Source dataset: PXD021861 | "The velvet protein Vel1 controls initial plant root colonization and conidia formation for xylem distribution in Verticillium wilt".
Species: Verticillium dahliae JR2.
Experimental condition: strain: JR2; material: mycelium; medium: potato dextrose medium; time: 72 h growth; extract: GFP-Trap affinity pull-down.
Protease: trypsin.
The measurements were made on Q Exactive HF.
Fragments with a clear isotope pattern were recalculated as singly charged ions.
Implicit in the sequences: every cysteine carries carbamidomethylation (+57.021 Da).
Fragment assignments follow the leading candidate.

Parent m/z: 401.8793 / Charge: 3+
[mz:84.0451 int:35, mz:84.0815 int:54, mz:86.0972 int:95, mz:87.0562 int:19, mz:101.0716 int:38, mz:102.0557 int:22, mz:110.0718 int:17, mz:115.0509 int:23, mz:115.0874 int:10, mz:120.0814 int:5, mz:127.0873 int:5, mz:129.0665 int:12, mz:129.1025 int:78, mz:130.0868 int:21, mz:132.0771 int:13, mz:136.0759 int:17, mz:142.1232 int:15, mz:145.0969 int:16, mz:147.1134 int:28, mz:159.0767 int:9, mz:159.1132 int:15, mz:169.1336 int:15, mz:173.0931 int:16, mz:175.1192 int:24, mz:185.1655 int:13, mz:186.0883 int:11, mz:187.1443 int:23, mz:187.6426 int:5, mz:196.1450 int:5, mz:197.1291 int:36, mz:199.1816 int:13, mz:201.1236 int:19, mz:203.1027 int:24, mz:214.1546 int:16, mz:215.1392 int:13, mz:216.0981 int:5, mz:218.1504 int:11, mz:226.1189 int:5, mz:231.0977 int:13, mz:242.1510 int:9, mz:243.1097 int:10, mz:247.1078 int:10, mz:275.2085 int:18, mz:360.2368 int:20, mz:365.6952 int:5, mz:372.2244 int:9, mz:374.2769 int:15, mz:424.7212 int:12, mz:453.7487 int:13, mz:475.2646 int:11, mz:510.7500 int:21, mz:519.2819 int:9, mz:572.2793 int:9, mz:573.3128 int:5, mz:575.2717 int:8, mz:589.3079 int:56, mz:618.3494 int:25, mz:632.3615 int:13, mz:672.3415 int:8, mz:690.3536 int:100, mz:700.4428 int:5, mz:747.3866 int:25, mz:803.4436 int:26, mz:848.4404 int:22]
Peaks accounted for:
y1 +K 147.1134
y2 +K 275.2085
y3 +V 374.2769
y3^2+ 187.6426
y5 +ED 618.3494
y6 +E 747.3866
y7 +T 848.4404
y7^2+ 424.7212
b2 +GG 115.0509
b3 +Q 243.1097
y1-18 129.1025
y1-17 130.0868
a2 87.0562
immonium E-18 84.0451
immonium K-17 84.0815
immonium L/I 86.0972
immonium Q 101.0716
immonium E 102.0557
Potential peptides:
1) GGQITEEDVKK | 0.99
Monoisotopic mass: 1202.6143 Da; Bonds covered: 8 of 10; Protein: Acetyltransferase component of pyruvate dehydrogenase complex (BJF96_g5500, A0A366Q4P0); Residues: 201-211; Protein's organism: Verticillium dahliae; Neutral mass: 1202.616 Da; Stretches of unproven order: E7-D8